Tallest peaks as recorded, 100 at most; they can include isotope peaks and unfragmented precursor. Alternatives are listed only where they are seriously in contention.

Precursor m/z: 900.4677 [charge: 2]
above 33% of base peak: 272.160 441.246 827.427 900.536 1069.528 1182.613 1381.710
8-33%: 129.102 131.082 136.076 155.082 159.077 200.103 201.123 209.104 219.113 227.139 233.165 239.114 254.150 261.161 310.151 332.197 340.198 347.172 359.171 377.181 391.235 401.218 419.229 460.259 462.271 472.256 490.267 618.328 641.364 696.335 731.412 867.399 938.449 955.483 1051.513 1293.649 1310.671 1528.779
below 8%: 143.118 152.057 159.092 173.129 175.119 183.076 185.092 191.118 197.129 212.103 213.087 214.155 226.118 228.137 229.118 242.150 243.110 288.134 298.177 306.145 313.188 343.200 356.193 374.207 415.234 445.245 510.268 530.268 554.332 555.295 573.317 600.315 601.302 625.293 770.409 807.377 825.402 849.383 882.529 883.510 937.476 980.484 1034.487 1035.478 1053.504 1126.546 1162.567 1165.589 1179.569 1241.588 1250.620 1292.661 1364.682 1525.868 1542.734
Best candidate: unknown

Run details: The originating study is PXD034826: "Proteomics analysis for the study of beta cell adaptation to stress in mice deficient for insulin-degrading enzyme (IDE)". The sample originates from Mus musculus. Sample details: strain: NOD; material: pancreatic islets. Protein cleavage by trypsin. The measurements were made on timsTOF. Fragment m/z values are singly charged equivalents where a charge could be assigned, and as recorded otherwise.